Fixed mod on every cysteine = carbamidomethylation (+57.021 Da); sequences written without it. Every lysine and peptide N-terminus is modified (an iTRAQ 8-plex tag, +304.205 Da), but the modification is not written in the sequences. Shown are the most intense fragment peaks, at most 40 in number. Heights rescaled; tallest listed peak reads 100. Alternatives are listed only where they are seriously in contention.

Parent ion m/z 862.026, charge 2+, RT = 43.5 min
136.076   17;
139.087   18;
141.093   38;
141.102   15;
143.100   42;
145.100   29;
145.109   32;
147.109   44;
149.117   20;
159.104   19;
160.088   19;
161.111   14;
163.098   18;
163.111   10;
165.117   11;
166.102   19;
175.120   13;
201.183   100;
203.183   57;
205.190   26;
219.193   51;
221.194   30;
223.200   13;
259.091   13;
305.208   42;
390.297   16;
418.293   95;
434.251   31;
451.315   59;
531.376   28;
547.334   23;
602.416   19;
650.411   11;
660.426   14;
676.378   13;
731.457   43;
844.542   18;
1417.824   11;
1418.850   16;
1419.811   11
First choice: LLAELVEAQK as its M+1 isotope
Probability correct: 80%
Other possibilities: something else 20%
Observed mass: 1722.037 Da (M+1 peak)
Peak annotations: 418.293 b1 | 451.315 y1 | 731.457 b4 | 531.376 b2 | 602.416 b3 | 844.542 b5 | 390.297 a1 | 650.411 y3

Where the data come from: The biological source of the sample is Microcystis aeruginosa. Proteins were proteolysed with trypsin. The instrument in this experiment was Q Exactive HF; ions were fragmented by HCD.